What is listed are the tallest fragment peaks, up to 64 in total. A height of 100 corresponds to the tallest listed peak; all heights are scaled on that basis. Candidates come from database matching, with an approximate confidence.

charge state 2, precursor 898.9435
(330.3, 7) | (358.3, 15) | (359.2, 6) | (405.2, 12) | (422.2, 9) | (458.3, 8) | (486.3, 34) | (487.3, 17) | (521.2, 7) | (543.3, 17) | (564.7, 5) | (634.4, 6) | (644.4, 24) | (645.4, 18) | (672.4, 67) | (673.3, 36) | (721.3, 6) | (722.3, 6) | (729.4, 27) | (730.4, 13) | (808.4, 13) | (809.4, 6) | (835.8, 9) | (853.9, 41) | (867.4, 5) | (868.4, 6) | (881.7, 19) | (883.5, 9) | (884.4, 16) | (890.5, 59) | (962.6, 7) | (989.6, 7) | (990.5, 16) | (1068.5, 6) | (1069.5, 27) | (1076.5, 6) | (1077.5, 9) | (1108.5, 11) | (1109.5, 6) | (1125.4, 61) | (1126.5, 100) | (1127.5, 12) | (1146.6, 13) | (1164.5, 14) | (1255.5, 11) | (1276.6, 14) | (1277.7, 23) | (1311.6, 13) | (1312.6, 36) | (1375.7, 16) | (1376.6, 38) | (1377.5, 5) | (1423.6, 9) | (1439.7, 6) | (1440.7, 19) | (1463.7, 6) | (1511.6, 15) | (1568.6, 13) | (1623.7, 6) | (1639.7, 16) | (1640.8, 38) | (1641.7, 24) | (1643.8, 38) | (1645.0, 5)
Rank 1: [TMT6plex]-GAQGEGPYSSLVSC[Carbamidomethyl]R
Reliability: very high, 99%
Molecular formula: C72[13C]4H122N21[15N]O26S | Backbone bonds with an ion: 10 of 14 | From protein: Integrin beta-4 (ITGB4, P16144) | Termini: one end was not made by the enzyme | Stretches of unproven order: G1-A2, P7-Y8, S13-R15
Interpreted peaks: 422.2 (y3), 521.2 (y4), 634.4 (y5), 721.3 (y6), 808.4 (y7), 1068.5 (y9), 1125.4 (y10), 1311.6 (y12), 1439.7 (y13), 358.3 (b2), 486.3 (b3), 543.3 (b4), 672.4 (b5), 729.4 (b6), 989.6 (b8), 1076.5 (b9), 1276.6 (b11), 1375.7 (b12), 1108.5 (y10-NH3), 330.3 (a2), 458.3 (a3), 644.4 (a5), 405.2 (y3-NH3 or y7++), 673.3 (b5 isotope), 730.4 (b6 isotope), 1109.5 (y10-NH3 isotope)

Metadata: The sample comes from Homo sapiens. Experimental condition: fraction: 18. Enzyme: trypsin. Fragmentation by CID; spectra measured on Orbitrap Fusion Lumos. Low-resolution MS/MS; allow 0.5 m/z on fragment masses.